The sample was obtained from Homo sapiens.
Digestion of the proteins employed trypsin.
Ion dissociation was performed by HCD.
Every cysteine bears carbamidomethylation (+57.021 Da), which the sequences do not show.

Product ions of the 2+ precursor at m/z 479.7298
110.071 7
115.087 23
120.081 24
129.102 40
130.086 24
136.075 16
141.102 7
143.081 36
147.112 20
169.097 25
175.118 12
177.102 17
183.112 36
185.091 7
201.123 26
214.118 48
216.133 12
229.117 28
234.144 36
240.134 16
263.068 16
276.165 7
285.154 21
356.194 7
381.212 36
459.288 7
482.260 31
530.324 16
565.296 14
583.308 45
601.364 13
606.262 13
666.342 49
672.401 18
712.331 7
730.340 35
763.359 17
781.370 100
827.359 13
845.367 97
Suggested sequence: IDM[Oxidation]TTFSK, probability 0.99
PTMs: oxidation on M3; Calculated mass: 957.4477 Da; Precursor error: -2.8 ppm; Protein match: Protein delta homolog 1 (DLK1, P80370); Protein positions: 369-376; Species: Homo sapiens; Neutral mass: 957.445 Da; Residues the ladder does not order: none
Fragment matches:
120.081 immonium F
129.102 y1-H2O
130.086 y1-NH3
147.112 y1
201.123 a2
216.133 y2-H2O
229.117 b2
234.144 y2
263.068 DM[Oxidation] internal
381.212 y3
482.260 y4
565.296 y5-H2O
583.308 y5
666.342 y6-CH4SO
712.331 y6-H2O
730.340 y6
781.370 y7-CH4SO
827.359 y7-H2O
845.367 y7